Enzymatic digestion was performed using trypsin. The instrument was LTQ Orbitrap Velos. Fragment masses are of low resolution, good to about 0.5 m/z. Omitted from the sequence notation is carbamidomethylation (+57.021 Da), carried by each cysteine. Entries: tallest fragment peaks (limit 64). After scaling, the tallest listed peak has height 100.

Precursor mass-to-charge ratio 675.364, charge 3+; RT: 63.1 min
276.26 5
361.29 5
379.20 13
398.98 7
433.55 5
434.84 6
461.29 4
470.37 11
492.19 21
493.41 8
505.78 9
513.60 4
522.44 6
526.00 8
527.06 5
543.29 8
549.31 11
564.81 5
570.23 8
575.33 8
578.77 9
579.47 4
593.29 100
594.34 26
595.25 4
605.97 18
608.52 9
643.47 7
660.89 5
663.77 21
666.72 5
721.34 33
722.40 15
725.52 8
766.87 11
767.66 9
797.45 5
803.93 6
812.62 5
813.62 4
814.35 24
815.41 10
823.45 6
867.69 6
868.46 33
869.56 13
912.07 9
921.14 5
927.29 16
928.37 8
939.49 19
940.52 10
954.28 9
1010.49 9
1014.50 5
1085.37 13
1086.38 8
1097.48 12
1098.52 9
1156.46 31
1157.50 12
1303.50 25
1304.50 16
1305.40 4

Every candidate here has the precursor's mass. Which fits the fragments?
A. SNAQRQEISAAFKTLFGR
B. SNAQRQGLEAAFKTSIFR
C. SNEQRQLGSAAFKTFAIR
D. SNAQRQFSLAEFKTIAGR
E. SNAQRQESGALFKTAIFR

A

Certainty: firm, 99%
Fragment assignments: y3+ = 379.20, y7++ = 434.84, y8++ = 470.37, y4+ = 492.19, y9++ = 505.78, b10++ = 543.29, y10++ or b15+++ = 549.31, y5-H2O+ = 575.33, b11++ = 578.77, y5+ = 593.29, y5+ isotope = 594.34, y11++ = 605.97, y16+++ = 608.52, y6+ = 721.34, y6+ isotope = 722.40, y13-H2O++ = 725.52, b14++ = 766.87, y14++ = 812.62, b7+ or b15-H2O++ = 814.35, b15++ = 823.45, y7+ = 868.46, y7+ isotope = 869.56, y16++ = 912.07, b8+ = 927.29, b8+ isotope = 928.37, y8+ = 939.49, y8+ isotope = 940.52, y9+ = 1010.49, b9+ = 1014.50, b10+ = 1085.37, b10+ isotope = 1086.38, y10+ = 1097.48, y10+ isotope = 1098.52, b11+ = 1156.46, b11+ isotope = 1157.50, b12+ = 1303.50, b12+ isotope = 1304.50